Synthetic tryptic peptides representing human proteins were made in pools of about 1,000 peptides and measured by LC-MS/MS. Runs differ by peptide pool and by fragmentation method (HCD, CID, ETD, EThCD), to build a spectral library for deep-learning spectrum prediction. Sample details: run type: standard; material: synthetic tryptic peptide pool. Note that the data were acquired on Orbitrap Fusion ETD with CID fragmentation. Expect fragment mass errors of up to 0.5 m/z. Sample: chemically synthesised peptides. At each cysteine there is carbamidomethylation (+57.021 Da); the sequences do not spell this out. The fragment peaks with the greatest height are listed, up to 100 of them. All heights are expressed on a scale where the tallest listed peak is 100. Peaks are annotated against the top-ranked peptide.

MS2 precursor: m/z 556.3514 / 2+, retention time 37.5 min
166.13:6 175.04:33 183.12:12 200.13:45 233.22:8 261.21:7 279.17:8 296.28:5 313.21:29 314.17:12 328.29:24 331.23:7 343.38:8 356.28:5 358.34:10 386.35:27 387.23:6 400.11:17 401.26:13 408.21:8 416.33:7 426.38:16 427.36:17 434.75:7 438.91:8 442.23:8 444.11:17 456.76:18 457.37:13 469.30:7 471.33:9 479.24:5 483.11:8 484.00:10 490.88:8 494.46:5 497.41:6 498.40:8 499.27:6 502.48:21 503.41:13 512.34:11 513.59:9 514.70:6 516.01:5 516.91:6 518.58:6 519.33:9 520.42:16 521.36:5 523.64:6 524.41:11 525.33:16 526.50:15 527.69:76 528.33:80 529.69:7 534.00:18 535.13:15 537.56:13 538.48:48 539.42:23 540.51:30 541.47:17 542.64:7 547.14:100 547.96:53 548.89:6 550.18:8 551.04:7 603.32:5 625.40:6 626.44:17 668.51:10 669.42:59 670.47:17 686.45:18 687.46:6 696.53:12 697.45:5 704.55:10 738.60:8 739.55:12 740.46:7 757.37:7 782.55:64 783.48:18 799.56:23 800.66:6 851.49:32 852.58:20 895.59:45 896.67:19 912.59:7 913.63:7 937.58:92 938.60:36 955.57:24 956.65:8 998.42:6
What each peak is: 175.04 -> y1, 183.12 -> b2-NH3, 200.13 -> b2, 279.17 -> y4^2, 296.28 -> b3-NH3, 313.21 -> b3, 331.23 -> y2, 408.21 -> b4-H2O, 426.38 -> b4 or y3-H2O, 547.14 -> precursor-H2O^2, 668.51 -> b6, 669.42 -> y5-NH3, 670.47 -> y5-NH3 isotope, 686.45 -> y5, 687.46 -> y5 isotope, 782.55 -> y6-NH3, 783.48 -> y6-NH3 isotope, 799.56 -> y6, 800.66 -> y6 isotope, 895.59 -> y7-NH3, 896.67 -> y7-NH3 isotope, 912.59 -> y7, 937.58 -> b8, 938.60 -> b8 isotope
Proposed peptide: AQILEILRR
Estimated confidence: secure
Theoretical neutral mass: 1110.6873 Da
Error: +0.8 ppm
Cleavages seen: 7 of 8
Measured neutral mass: 1110.688 Da
Order not fixed by the main ion series: A1-Q2